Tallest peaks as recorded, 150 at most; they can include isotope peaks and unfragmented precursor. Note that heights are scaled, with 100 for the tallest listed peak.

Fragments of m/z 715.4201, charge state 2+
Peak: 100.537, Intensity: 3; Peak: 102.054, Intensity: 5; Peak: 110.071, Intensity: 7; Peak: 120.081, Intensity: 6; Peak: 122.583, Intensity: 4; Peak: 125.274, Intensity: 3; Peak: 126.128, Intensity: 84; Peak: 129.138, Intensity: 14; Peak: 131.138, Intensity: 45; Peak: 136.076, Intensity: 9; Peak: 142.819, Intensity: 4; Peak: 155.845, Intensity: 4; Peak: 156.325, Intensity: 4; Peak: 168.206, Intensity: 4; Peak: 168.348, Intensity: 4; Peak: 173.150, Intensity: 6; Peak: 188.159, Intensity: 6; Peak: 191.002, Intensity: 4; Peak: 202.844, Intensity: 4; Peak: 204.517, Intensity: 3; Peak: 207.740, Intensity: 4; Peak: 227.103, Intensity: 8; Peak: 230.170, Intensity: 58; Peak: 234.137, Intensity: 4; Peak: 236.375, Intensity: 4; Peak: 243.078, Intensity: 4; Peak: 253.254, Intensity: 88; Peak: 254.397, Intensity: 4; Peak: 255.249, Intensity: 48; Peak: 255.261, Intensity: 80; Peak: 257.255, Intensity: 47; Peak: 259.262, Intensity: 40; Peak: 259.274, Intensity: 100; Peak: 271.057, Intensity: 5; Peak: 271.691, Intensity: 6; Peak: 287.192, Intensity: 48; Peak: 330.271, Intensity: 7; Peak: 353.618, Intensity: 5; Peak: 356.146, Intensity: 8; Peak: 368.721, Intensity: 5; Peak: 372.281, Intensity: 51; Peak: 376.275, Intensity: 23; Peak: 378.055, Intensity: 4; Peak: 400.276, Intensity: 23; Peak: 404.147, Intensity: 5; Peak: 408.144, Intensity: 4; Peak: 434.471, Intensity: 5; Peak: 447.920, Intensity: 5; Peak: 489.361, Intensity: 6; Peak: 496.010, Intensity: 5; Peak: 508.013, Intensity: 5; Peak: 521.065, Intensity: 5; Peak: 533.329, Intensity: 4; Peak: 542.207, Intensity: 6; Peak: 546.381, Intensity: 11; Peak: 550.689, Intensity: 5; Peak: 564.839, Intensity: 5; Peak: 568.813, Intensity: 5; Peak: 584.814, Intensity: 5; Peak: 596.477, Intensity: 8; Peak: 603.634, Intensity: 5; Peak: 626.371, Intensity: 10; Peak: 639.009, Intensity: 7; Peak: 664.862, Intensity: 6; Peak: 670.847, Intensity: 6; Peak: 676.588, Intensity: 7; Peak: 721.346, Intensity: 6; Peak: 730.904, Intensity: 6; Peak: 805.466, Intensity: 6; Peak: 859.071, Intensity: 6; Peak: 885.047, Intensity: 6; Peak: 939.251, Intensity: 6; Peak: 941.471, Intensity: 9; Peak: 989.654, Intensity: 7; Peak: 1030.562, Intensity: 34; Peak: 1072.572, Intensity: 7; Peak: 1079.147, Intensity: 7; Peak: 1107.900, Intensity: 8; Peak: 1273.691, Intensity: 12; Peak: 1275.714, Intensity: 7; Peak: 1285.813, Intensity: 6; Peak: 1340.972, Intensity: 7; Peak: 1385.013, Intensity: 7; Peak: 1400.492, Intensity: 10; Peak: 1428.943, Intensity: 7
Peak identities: 102.05 = immonium E, 126.13 = tag reporter, 129.14 = tag reporter, 131.14 = tag reporter, 230.17 = cleaved tag, 287.19 = b1, 356.15 = internal PEE, 372.28 = a2, 376.28 = y1, 400.28 = b2, 489.36 = y2, 542.21 = internal PEEEG, 546.38 = y3, 626.37 = b4, 941.47 = b7, 1030.56 = y7
Sequence: (tmt)-GIPEEEGLK(tmt)
ID confidence: 98%
Alternatives: n/a
Mods: a TMT 6/10/11-plex tag on the N-terminus and a TMT 6/10/11-plex tag on K9 | Monoisotopic mass: 1428.8230 Da | Precursor mass error: +1.9 ppm | Intensity explained: 37% | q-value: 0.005 | From protein: Malic enzyme (MGAL_10B065400, A0A8B6DXM7) | Position in protein: 367-375 | Neutral mass: 1428.826 Da | Stretches of unproven order: P3-E4

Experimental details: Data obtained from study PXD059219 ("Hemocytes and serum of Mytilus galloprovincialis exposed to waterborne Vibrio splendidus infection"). The specimen is from Mytilus galloprovincialis. Conditions of this sample: run type: fraction series; material: hemocytes; tmt mix: 5 control and 5 Vibrio splendidus infected pools; fraction: high pH fraction 3. Proteins were subjected to digestion with trypsin. Instrument | LTQ Orbitrap Elite.